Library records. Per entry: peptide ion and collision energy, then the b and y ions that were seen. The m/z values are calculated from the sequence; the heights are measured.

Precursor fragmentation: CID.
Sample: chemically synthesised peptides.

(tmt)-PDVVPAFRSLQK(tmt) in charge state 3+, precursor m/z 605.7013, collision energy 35
376.276:0.12 [y1+]
442.250:0.43 [b2+]
504.334:0.12 [y2+]
539.832:0.01 [y7++]
541.318:0.10 [b3+]
556.327:0.17 [b8++]
588.359:0.21 [y8++]
617.418:0.05 [y3+]
637.893:0.12 [y9++]
640.387:0.18 [b4+]
687.427:1.00 [y10++]
704.450:0.12 [y4+]
720.414:0.06 [b11++]
737.440:0.03 [b5+]
744.940:0.05 [y11++]
808.477:0.09 [b6+]
955.545:0.02 [b7+]
1175.710:0.06 [y8+]

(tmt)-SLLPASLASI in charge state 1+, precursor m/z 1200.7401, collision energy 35
430.286:0.25 [b2+]
543.370:0.85 [b3+]
640.423:0.08 [b4+]
658.377:0.19 [y7+]
711.460:0.23 [b5+]
771.461:0.07 [y8+]
798.492:0.35 [b6+]
884.545:0.01 [y9+]
911.576:0.51 [b7+]
982.613:1.00 [b8+]
1069.646:0.69 [b9+]

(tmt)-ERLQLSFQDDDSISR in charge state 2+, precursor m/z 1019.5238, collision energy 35
359.213:0.04 [b1+]
375.235:0.02 [y3+]
462.267:0.85 [y4+]
515.314:0.06 [b2+]
541.741:0.01 [y9++]
577.294:0.55 [y5+]
616.353:0.01 [b8++]
628.398:0.05 [b3+]
641.799:0.02 [y11++]
673.867:0.20 [b9++]
692.321:0.66 [y6+]
731.380:0.10 [b10++]
756.457:0.05 [b4+]
788.894:0.22 [b11++]
807.348:0.06 [y7+]
832.410:0.11 [b12++]
840.421:0.37 [y14++]
869.541:0.06 [b5+]
888.952:0.10 [b13++]
932.468:0.21 [b14++]
935.406:0.02 [y8+]
956.573:0.15 [b6+]
1082.475:0.03 [y9+]
1103.641:0.05 [b7+]
1169.507:0.08 [y10+]
1231.700:0.07 [b8+]
1282.591:0.05 [y11+]
1346.727:1.00 [b9+]
1410.650:0.03 [y12+]
1461.754:0.81 [b10+]
1523.734:0.07 [y13+]
1576.781:0.81 [b11+]
1663.812:0.04 [b12+]
1679.835:0.02 [y14+]
1776.897:0.01 [b13+]
1863.929:0.07 [b14+]

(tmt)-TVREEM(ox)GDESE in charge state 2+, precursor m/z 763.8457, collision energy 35
235.092:0.01 [y2+]
331.218:0.03 [b1+]
422.740:0.09 [b5++]
430.286:0.03 [b2+]
496.258:0.04 [b6++]
524.768:0.02 [b7++]
582.282:1.00 [b8++]
586.387:0.03 [b3+]
646.803:0.43 [b9++]
683.219:0.06 [y6+]
690.319:0.24 [b10++]
715.430:0.18 [b4+]
844.473:0.08 [b5+]
941.304:0.01 [y8+]
991.508:0.01 [b6+]
1097.405:0.02 [y9+]
1163.556:0.02 [b8+]
1196.474:0.02 [y10+]
1292.599:0.02 [b9+]

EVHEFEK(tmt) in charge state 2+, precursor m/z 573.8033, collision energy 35
248.114:0.01 [b4++]
366.177:0.13 [b3+]
376.276:0.25 [y1+]
391.218:0.01 [y4++]
459.748:1.00 [y5++]
495.220:0.20 [b4+]
505.318:0.26 [y2+]
509.282:0.23 [y6++]
642.288:0.10 [b5+]
652.387:0.47 [y3+]
771.331:0.09 [b6+]
781.429:0.27 [y4+]
918.488:0.03 [y5+]

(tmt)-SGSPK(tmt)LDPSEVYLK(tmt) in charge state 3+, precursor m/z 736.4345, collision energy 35
376.276:0.03 [y1+]
489.360:0.02 [y2+]
514.829:0.01 [b6++]
572.342:1.00 [b7++]
646.869:0.02 [y9++]
652.423:0.03 [y3+]
728.906:0.02 [b10++]
751.492:0.01 [y4+]
778.440:0.02 [b11++]
859.972:0.02 [b12++]
874.024:0.01 [y11++]
916.514:0.01 [b13++]
917.540:0.02 [y12++]
946.051:0.01 [y13++]
1064.619:0.41 [y7+]

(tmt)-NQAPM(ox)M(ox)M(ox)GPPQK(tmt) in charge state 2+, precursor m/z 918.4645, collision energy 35
472.272:0.50 [b2+]
543.309:1.00 [b3+]
698.440:0.50 [y4+]
755.461:0.25 [y5+]
1293.620:0.50 [y9+]